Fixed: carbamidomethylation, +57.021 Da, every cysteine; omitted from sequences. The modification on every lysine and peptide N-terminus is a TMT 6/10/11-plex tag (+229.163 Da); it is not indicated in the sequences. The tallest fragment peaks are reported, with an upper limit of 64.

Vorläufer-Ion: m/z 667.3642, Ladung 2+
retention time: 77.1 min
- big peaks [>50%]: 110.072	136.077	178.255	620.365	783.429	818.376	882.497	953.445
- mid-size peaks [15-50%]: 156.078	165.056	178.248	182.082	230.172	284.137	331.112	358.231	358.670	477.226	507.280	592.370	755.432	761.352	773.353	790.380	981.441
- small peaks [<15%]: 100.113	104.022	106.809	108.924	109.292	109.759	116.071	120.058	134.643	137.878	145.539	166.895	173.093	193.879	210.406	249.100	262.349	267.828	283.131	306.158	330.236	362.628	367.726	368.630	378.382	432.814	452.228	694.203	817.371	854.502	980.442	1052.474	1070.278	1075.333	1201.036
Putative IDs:
1. YGGIYVPAHQ - good, 95%
Formula: C60[13C]4H93N14[15N]O16 | Monoisotopic mass: 1332.7029 Da | Error: +8.2 ppm | Matched intensity: 41% | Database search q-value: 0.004 | Source protein: Aconitate hydratase domain protein (Dhaf_1133, B8FZW9) | Protein positions: 136-145 | Protein's organism: Desulfitobacterium hafniense | Observed mass: 1332.714 Da | Order not fixed by the main ion series: Y1-G3, P7-A8, H9-Q10
Fragment matches: 110.072: imm. H | 136.077: imm. Y | 230.172: intact tag | 284.137: y2 | 306.158: int(PAH) | 452.228: y4 | 507.280: b3 | 592.370: a4 | 620.365: b4 | 755.432: a5 | 783.429: b5 | 854.502: a6 | 882.497: b6

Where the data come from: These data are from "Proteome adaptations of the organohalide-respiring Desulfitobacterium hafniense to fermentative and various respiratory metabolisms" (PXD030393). Organism of origin: Desulfitobacterium hafniense DCB-2. Recorded for this sample: strain: DCB-2; material: cells; extract: OFF-Gel peptide fraction; fraction: 10. Digested with trypsin. Fragmentation by HCD; spectra measured on Orbitrap Fusion Lumos.